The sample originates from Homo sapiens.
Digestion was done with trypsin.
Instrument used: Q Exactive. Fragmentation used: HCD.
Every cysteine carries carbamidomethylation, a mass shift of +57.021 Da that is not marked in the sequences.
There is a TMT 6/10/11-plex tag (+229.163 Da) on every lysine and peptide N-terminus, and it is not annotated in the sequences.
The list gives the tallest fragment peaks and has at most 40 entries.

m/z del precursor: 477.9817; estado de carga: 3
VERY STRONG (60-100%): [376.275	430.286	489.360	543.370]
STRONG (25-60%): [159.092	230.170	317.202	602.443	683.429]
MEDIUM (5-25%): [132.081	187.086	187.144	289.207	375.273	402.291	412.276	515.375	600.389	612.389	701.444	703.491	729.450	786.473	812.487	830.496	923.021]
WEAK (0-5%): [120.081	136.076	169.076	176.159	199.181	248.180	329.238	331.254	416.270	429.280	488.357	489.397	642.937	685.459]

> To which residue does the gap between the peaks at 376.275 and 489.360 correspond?
The spacing of 113.085 matches leucine or isoleucine (L/I), whose residue mass is 113.084.

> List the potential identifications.
SLIWTLLK, firm

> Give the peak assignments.
y1 (376.28), y2 (489.36), b3 (543.37), b2 (430.29), W immonium (159.09), tag ion (230.17), b1 (317.20), y3 (602.44), b5-H2O (812.49), a2 (402.29), b4 (729.45), a3 (515.38), b5 (830.50), y4 (703.49), a1 (289.21), b2-H2O (412.28)